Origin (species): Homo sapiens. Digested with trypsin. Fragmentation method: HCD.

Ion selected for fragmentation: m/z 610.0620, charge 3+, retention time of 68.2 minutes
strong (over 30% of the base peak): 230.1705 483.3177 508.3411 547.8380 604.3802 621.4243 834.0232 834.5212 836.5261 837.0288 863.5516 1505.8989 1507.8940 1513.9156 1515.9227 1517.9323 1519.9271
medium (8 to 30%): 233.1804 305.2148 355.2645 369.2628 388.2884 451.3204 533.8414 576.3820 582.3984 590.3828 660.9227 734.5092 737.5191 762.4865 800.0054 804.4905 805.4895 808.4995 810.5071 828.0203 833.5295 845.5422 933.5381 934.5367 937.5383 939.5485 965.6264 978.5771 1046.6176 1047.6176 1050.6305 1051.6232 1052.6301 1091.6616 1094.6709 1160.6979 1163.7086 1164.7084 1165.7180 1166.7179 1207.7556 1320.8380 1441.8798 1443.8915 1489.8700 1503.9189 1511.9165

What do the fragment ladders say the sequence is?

The 3+ precursor at m/z 610.0620 corresponds to a neutral mass of 1827.164 Da.

For the y series, read from the C-terminus and start from water plus a proton (19.018):
y1 451.3204: +432.3026 = K(+304.21)
y2 508.3411: +57.0207 = G
y3 621.4243: +113.0832 = L/I
y4 734.5092: +113.0849 = L/I
y5 863.5516: +129.0424 = E
y6 978.5771: +115.0255 = D
y7 1091.6616: +113.0845 = L/I
Taking the last y ion from MH+ leaves 736.51 = K(+304.21) with the terminal +304.21

b series, reading in from the N-terminus, initial value a proton (1.007):
b1 737.5191: +736.5118 = K(+304.21) with the terminal +304.21
b3 965.6264: +228.1073 = a gap that may be D + L/I, or E + V, or M + P (this step gives no order)
b4 1094.6709: +129.0445 = E
b5 1207.7556: +113.0847 = L/I
b6 1320.8380: +113.0824 = L/I
Delta (MH+ - H2O - last b): 489.32 = a gap that may be G + K(+304.21) (this step gives no order)

The matching sequence is (tmtpro)-K(tmtpro)LDELLGK(tmtpro), which has a calculated mass of 1827.165 Da. These steps cannot tell L from I.

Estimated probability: 0.99
Fragment annotation: 305.2148 (intact tag); 369.2628 (b1++); 451.3204 (y1+); 483.3177 (b3++); 508.3411 (y2+); 547.8380 (b4++); 604.3802 (b5++); 621.4243 (y3+); 660.9227 (b6++); 734.5092 (y4+); 737.5191 (b1+); 845.5422 (y5-H2O+); 863.5516 (y5+); 965.6264 (b3+); 978.5771 (y6+); 1091.6616 (y7+); 1094.6709 (b4+); 1207.7556 (b5+); 1320.8380 (b6+)